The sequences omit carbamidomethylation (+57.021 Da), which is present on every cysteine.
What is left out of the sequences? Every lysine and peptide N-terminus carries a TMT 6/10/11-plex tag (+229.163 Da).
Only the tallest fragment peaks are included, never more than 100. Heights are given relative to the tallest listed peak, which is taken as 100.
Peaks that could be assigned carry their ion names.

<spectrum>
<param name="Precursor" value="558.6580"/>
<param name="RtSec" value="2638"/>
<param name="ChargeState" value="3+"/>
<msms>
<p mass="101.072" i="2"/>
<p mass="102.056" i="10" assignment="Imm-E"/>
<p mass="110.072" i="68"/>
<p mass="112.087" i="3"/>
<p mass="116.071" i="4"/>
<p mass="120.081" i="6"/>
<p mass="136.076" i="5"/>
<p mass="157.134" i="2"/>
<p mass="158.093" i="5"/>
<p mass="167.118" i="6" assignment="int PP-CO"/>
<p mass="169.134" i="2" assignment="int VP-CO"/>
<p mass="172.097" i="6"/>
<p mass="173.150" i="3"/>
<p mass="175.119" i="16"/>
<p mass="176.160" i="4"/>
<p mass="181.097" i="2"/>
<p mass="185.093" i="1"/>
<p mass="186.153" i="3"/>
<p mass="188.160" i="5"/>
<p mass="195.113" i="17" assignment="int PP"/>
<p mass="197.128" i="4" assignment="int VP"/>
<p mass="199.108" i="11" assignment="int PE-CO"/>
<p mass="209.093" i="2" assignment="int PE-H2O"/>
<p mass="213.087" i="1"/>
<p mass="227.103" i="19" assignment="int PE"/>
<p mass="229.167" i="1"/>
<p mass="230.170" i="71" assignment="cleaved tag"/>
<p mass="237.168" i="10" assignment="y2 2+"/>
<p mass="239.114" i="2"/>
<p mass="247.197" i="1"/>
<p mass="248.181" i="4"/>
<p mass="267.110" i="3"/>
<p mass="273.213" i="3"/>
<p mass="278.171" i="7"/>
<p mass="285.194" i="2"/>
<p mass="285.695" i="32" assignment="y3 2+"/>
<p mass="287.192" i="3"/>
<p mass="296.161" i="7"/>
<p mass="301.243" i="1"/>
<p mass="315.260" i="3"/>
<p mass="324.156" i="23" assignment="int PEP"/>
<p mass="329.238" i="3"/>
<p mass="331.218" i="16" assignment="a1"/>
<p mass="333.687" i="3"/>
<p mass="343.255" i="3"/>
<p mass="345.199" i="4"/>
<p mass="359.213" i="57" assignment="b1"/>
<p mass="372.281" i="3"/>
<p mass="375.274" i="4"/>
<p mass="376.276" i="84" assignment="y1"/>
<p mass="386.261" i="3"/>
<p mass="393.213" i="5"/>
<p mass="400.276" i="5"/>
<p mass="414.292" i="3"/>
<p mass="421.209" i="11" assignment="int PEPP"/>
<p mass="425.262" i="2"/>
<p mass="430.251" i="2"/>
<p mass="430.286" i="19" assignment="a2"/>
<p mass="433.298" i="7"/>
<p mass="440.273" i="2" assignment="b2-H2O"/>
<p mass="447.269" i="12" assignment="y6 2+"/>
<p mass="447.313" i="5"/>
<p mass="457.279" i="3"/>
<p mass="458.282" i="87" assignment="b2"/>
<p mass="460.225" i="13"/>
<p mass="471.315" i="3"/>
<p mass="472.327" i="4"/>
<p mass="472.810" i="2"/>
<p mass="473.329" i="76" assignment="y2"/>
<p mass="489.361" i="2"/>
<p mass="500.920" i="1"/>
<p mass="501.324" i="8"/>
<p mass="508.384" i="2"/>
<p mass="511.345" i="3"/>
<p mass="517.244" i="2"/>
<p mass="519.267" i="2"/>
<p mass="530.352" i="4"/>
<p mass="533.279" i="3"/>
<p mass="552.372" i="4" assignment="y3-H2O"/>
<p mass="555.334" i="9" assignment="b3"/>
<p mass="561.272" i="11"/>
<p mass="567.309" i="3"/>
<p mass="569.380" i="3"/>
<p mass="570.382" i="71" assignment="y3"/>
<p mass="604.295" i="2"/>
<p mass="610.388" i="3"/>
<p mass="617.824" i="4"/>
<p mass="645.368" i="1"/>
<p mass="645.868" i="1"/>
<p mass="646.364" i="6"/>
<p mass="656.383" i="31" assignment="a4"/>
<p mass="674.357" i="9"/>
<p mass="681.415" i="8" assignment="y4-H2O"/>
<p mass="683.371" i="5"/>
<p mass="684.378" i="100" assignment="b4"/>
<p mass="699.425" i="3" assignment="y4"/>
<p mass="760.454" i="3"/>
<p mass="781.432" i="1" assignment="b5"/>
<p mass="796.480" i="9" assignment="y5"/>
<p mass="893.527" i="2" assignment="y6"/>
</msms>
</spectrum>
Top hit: EVPEPPPEPPK (firm, 99%)
Modified residues: only the fixed ones | Backbone bonds with an ion: 10 of 10

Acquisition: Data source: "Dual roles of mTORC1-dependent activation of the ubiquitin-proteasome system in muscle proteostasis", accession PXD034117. This sample is of Mus musculus origin. Conditions of this sample: material: skeletal muscle. Digestion protease: trypsin. Recorded on Q Exactive HF.